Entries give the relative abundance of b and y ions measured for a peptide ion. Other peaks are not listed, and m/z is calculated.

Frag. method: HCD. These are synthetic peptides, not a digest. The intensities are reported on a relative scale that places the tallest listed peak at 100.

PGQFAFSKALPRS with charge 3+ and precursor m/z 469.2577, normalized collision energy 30
106.050:14 "y1"
155.081:16 "b2"
262.151:1 "y2"
283.140:28 "b3"
336.214:13 "y6^2+"
359.204:37 "y3"
379.730:13 "y7^2+"
430.208:13 "b4"
453.264:10 "y8^2+"
467.743:4 "b9^2+"
472.288:30 "y4"
488.782:16 "y9^2+"
501.246:19 "b5"
543.325:100 "y5"
562.317:25 "y10^2+"
626.346:15 "y11^2+"
648.314:6 "b6"
654.857:92 "y12^2+"
671.420:24 "y6"
735.346:5 "b7"
758.452:33 "y7"
905.520:14 "y8"
976.557:10 "y9"
1123.626:6 "y10"

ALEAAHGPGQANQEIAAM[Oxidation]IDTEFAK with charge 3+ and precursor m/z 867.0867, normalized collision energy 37
147.113:49 "y1"
183.113:6 "y3^2+"
185.128:100 "b2"
218.150:43 "y2"
297.156:10 "b6^2+"
314.171:38 "b3"
365.218:62 "y3"
385.208:25 "b4"
456.245:16 "b5"
466.733:15 "b10^2+"
494.261:34 "y4"
502.251:11 "b11^2+"
559.273:25 "b12^2+"
593.304:49 "b6"
595.309:80 "y5"
623.302:46 "b13^2+"
650.326:54 "b7"
687.823:23 "b14^2+"
710.336:66 "y6"
804.400:28 "b9"
815.403:6 "b17^2+"
823.420:60 "y7"
932.458:84 "b10"
970.455:24 "y8"
1003.496:58 "b11"
1041.492:33 "y9"
1112.529:45 "y10"
1117.538:49 "b12"
1225.613:15 "y11"
1245.597:12 "b13"
1354.656:6 "y12"
1374.640:31 "b14"

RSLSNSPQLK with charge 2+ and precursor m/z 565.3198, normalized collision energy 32
147.113:68 "y1"
244.140:2 "b2"
260.197:63 "y2"
323.169:13 "b6^2+"
357.224:7 "b3"
371.696:18 "b7^2+"
388.255:4 "y3"
435.725:14 "b8^2+"
444.257:5 "b4"
485.308:26 "y4"
492.267:7 "b9^2+"
558.299:26 "b5"
572.340:6 "y5"
645.331:100 "b6"
686.383:2 "y6"
742.384:4 "b7"
773.415:3 "y7"
870.443:93 "b8"
886.499:2 "y8"
973.531:5 "y9"
983.527:32 "b9"

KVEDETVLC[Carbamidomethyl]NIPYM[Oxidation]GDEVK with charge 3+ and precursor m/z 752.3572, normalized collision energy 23
147.113:2 "y1"
246.181:2 "y2"
457.745:5 "b8^2+"
477.715:38 "y8^2+"
534.258:3 "y9^2+"
537.760:4 "b9^2+"
547.272:3 "y5"
594.782:15 "b10^2+"
651.324:33 "b11^2+"
671.294:2 "y11^2+"
694.308:2 "y6"
702.330:3 "b6"
727.836:2 "y12^2+"
801.399:15 "b7"
857.371:3 "y7"
914.483:14 "b8"
954.424:100 "y8"
1067.508:2 "y9"
1074.514:6 "b9"
1181.551:4 "y10"
1188.557:18 "b10"
1301.641:10 "b11"

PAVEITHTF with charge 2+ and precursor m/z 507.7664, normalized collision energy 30
166.086:16 "y1"
169.097:100 "b2"
267.134:21 "y2"
268.166:26 "b3"
374.703:24 "b7^2+"
397.208:18 "b4"
404.193:25 "y3"
423.721:1 "y7^2+"
425.227:28 "b8^2+"
505.241:18 "y4"
510.292:5 "b5"
611.340:8 "b6"
618.325:15 "y5"
747.367:29 "y6"
846.436:44 "y7"
917.473:32 "y8"

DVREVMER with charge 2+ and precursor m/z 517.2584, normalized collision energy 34
175.119:18 "y1"
215.103:2 "b2"
371.204:2 "b3"
410.211:3 "y6^2+"
435.202:2 "y3"
459.745:100 "y7^2+"
500.246:2 "b4"
534.270:4 "y4"
599.315:2 "b5"
663.313:5 "y5"
730.355:3 "b6"
859.398:4 "b7"

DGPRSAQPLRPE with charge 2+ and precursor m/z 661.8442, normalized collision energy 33
245.113:5 "y2"
539.791:8 "b10^2+"
604.331:100 "y11^2+"
611.351:5 "y5"
712.337:3 "b7"
810.447:2 "y7"
897.479:3 "y8"